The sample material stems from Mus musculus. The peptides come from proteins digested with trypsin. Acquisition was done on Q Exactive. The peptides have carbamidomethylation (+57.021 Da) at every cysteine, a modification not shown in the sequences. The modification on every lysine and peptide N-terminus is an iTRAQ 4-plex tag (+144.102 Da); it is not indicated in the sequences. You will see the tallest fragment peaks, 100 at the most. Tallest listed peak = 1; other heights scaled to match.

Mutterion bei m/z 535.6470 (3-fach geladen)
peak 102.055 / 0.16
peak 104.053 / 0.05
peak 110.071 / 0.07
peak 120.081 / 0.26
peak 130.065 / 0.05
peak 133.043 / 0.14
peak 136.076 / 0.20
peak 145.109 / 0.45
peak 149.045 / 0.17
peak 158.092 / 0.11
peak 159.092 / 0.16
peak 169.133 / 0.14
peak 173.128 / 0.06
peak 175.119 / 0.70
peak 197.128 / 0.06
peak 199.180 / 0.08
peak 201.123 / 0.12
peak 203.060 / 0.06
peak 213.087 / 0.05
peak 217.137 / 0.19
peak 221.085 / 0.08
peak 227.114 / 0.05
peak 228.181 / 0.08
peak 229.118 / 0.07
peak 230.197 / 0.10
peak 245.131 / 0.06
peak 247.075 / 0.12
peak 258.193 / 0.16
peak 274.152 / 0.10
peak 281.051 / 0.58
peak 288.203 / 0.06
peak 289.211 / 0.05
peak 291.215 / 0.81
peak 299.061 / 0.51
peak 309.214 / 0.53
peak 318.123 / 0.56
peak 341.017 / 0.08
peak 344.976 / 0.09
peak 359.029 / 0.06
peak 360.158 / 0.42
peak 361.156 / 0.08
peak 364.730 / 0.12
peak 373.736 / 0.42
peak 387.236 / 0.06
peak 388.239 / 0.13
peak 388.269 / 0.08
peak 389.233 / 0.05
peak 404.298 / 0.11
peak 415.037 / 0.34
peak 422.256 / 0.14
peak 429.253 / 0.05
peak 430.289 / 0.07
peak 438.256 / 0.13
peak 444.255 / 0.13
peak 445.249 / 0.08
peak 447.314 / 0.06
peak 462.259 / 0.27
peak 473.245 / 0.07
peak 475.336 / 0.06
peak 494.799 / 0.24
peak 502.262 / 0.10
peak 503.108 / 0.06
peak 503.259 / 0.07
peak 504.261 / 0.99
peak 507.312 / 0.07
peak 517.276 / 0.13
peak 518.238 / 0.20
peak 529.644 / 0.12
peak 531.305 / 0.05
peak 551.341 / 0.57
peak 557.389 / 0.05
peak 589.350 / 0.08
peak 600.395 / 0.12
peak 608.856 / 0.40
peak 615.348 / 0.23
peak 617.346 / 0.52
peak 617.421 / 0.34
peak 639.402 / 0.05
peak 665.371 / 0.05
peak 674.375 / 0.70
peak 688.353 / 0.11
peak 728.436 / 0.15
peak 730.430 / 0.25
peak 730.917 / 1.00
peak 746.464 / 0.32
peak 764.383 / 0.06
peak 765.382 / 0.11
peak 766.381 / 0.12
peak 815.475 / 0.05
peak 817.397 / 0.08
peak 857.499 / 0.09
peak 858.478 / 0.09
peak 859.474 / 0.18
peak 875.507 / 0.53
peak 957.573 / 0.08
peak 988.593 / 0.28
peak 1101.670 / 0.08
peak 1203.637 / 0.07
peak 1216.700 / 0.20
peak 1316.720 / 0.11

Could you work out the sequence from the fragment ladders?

Precursor: m/z 535.6470; charge: 3+; neutral mass: 1603.919 Da.

Take water plus a proton (19.018) as the start and read the y series from the C-terminus:
y1 175.119: +156.101 = R
y2 447.314: +272.195 = K(+144.10)
y4 617.421: +170.107 = perhaps A + V, or G + L/I (order unknown)
y5 746.464: +129.043 = E
y6 875.507: +129.043 = E
y7 988.593: +113.086 = L/I
y8 1101.670: +113.077 = L/I
y9 1216.700: +115.030 = D
Delta mass, final y ion to intact peptide (MH+): 388.23 = perhaps F + P, or L/I + M, after taking off the terminal +144.10 (order unknown)

b ladder, starting at 1.007 for a proton, read from the N-terminus:
b1 258.193: +257.186 = L/I with the terminal +144.10
b2 389.233: +131.040 = M
b3 504.261: +115.028 = D
b4 617.346: +113.085 = L/I
b5 730.430: +113.084 = L/I
b6 859.474: +129.044 = E

Combined: LMDLLEE[170.107 Da]KR. These steps give only the mass of each gap. L is written for L/I.

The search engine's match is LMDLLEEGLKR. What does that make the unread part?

- GL: calculated 170.106, observed 170.107
Calculated mass 1603.921 Da; observed 1603.919 Da.

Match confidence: 99%
Annotation: 504.261 = b3, 674.375 = y10^2, 175.119 = y1, 551.341 = y8^2, 875.507 = y6, 309.214 = y4^2, 617.346 = b4, 145.109 = whole tag, 373.736 = y5^2, 360.158 = int. MDL, 608.856 = y9^2, 617.421 = y4, 746.464 = y5, 988.593 = y7, 730.430 = b5, 494.799 = y7^2, 1216.700 = y9, 859.474 = b6, 258.193 = b1, 102.055 = E immonium, 438.256 = y6^2, 529.644 = precursor-H2O^3, 600.395 = y4-NH3, 364.730 = y5-H2O^2, 247.075 = int. MD, 201.123 = int. DL-CO, 158.092 = y1-NH3, 230.197 = a1, 858.478 = y6-NH3, 857.499 = y6-H2O, 589.350 = a4, 1101.670 = y8, 473.245 = int. MDLL, 430.289 = y2-NH3, 229.118 = int. DL, 447.314 = y2, 665.371 = y10-H2O^2, 429.253 = y6-H2O^2, 389.233 = b2, 104.053 = M immonium